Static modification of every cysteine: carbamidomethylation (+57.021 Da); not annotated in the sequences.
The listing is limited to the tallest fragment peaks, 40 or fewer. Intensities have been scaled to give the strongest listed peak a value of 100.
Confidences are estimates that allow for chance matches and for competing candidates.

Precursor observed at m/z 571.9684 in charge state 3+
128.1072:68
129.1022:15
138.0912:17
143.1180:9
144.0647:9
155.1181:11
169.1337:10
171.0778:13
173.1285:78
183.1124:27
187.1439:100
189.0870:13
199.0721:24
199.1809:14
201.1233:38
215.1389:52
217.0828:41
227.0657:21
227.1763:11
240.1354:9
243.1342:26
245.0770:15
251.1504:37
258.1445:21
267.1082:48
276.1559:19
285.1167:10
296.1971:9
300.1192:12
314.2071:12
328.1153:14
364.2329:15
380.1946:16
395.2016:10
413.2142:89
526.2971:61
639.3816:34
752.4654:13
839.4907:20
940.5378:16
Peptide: VTIEDTDTSLILHEK (99%)
Calculated mass: 1712.8832 Da
Backbone bonds with an ion: 9 of 14
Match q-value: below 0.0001
Stretches of unproven order: V1-T2, E4-D7, E14-K15
Peaks accounted for:
129.1022: y1-H2O
171.0778: internal-TS-H2O
173.1285: a2
183.1124: b2-H2O
187.1439: internal-TI-CO
189.0870: internal-TS
199.0721: internal-DT-H2O
199.1809: internal-LI-CO
201.1233: b2
215.1389: internal-TI
217.0828: internal-DT
227.0657: internal-ED-H2O
227.1763: internal-LI
243.1342: internal-IE
245.0770: internal-ED
251.1504: internal-LH
258.1445: y2-H2O
267.1082: internal-HE
276.1559: y2
296.1971: b3-H2O
314.2071: b3
364.2329: internal-ILH
380.1946: internal-LHE
395.2016: y3-H2O
413.2142: y3
526.2971: y4
639.3816: y5
752.4654: y6
839.4907: y7
940.5378: y8

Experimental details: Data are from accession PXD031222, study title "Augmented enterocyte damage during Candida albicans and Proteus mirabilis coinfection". The study covers Candida albicans and Proteus mirabilis HI4320. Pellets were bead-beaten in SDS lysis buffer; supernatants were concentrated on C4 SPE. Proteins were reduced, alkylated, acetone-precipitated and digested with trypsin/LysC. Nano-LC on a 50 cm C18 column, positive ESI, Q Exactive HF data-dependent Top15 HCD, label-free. Experimental condition: strain: HI4320; medium: KBM cell culture medium; treatment: none (unconditioned medium); time: 5 h. Peptides were produced with trypsin as the protease. Acquired on Q Exactive HF.